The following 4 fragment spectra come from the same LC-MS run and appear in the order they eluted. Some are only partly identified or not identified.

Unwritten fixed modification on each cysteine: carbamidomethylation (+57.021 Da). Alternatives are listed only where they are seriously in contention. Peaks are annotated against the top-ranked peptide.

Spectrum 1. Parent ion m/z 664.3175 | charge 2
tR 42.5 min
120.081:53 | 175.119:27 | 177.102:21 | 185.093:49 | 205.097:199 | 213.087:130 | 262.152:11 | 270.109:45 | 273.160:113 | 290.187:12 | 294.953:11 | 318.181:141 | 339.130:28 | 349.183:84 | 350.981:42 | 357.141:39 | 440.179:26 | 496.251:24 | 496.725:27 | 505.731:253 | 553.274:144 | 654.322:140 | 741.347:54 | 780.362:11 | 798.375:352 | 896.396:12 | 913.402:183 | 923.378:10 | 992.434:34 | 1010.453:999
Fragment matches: 120.081 F immonium, 175.119 y1, 177.102 a2, 185.093 internal-PD-CO, 205.097 b2, 213.087 internal-PD, 262.152 y2, 270.109 internal-PDG, 290.187 a3, 318.181 b3, 349.183 y3, 357.141 internal-PDGS, 496.251 y4, 496.725 y10-H2O²⁺, 505.731 y10²⁺, 553.274 y5, 654.322 y6, 741.347 y7, 780.362 y8-H2O, 798.375 y8, 913.402 y9, 1010.453 y10
Sequences that fit:
1) FGIPDGSTGFSSR	99%
Precursor mass error: +0.0 ppm
Bond coverage: 11 of 12
Source protein: Receptor-binding cancer antigen expressed on SiSo cells (EBAG9, O00559)

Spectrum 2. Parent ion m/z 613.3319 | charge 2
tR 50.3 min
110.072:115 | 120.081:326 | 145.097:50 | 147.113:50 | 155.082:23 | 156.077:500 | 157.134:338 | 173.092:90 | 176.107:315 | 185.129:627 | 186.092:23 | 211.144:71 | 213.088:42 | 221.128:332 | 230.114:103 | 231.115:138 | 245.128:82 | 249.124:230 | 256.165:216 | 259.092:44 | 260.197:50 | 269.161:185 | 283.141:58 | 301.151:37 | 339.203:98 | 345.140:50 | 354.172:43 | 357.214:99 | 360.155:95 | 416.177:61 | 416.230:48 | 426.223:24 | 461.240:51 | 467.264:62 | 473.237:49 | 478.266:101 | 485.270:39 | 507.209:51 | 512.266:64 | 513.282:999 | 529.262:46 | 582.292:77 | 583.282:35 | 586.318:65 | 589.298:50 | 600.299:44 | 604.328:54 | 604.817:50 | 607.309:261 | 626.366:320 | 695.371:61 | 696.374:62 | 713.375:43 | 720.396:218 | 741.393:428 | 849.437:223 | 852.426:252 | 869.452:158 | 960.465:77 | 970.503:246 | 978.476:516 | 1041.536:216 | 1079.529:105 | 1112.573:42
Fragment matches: 110.072 H immonium, 120.081 F immonium, 145.097 internal-AT-CO, 155.082 internal-AT-H2O, 156.077 y1, 157.134 a2, 173.092 internal-AT, 185.129 b2, 211.144 internal-LP, 230.114 internal-TQ, 245.128 internal-PF, 256.165 b3, 269.161 y2, 283.141 internal-ATQ-H2O, 301.151 internal-ATQ, 339.203 b4-H2O, 345.140 internal-TQD, 357.214 b4, 416.177 internal-ATQD, 416.230 y3, 426.223 y7-H2O²⁺, 467.264 b5-H2O, 473.237 internal-DLPF, 485.270 b5, 512.266 y9-H2O²⁺, 513.282 y4, 582.292 b6-H2O, 600.299 b6, 604.328 p-H2O²⁺, 604.817 p-NH3²⁺, 626.366 y5, 695.371 b7-H2O, 741.393 y6, 852.426 y7-NH3, 869.452 y7, 970.503 y8, 1041.536 y9, 1112.573 y10
Sequences that fit:
1) LAATQDLPFIH	99%
Precursor mass error: -0.8 ppm
Bond coverage: 10 of 10
Source protein: Receptor-binding cancer antigen expressed on SiSo cells (EBAG9, O00559)

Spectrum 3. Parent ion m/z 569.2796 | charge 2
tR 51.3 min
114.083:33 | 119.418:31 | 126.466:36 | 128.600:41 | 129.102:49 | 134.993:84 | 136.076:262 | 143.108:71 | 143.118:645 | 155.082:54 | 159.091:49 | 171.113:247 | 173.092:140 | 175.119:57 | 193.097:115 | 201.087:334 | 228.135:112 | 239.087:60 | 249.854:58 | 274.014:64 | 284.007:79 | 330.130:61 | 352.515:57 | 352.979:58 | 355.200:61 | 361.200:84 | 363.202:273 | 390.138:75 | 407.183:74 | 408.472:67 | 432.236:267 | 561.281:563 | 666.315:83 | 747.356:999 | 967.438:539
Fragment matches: 136.076 Y immonium, 143.118 a2, 159.091 W immonium, 171.113 b2, 173.092 internal-EA-CO, 175.119 y1, 201.087 internal-EA, 228.135 b3, 361.200 y2, 432.236 y3, 561.281 y4, 747.356 y5, 967.438 y7
Sequences that fit:
1) GLGYWEAWR	99%
Precursor mass error: +3.8 ppm
Bond coverage: 7 of 8
Source protein: Sperm acrosome membrane-associated protein 3 (SPACA3, Q8IXA5)

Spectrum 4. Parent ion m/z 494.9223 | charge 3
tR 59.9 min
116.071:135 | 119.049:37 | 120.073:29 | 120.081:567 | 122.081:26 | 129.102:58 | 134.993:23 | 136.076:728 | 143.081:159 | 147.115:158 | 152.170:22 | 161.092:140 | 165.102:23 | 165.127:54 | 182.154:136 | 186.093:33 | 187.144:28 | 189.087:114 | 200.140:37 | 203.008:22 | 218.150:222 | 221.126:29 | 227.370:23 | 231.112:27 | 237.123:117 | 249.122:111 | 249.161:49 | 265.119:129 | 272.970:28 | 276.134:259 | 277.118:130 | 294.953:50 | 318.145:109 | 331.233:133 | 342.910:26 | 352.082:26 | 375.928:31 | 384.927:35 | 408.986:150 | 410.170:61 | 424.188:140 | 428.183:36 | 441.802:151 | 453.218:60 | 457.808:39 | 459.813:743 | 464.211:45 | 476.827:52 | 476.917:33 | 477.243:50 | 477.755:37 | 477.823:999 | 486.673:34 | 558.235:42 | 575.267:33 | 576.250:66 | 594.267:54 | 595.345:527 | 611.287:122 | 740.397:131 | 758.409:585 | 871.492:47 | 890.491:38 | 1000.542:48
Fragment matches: 120.081 F immonium, 129.102 y1-H2O, 136.076 Y immonium, 147.115 y1, 161.092 a2, 189.087 b2, 200.140 y2-H2O, 218.150 y2, 221.126 internal-TF-CO, 231.112 internal-TF-H2O, 237.123 internal-YT-CO, 249.122 internal-TF, 265.119 internal-YT, 277.118 internal-FQ[+0.9840], 318.145 b3-H2O, 331.233 y3, 410.170 internal-YTY-H2O, 424.188 internal-FQ[+0.9840]F, 428.183 internal-YTY, 595.345 y5, 740.397 y6-H2O, 758.409 y6, 871.492 y7, 1000.542 y8-H2O
Sequences that fit:
1) STFQ[+0.9840]FLYTYIAK	70%
2) STFQFLYTYIAK via the M+1 peak	30%
Source protein: Ropporin-1A (ROPN1, Q9HAT0)

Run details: Biological source: Homo sapiens. For these spectra the fragmentation method was HCD.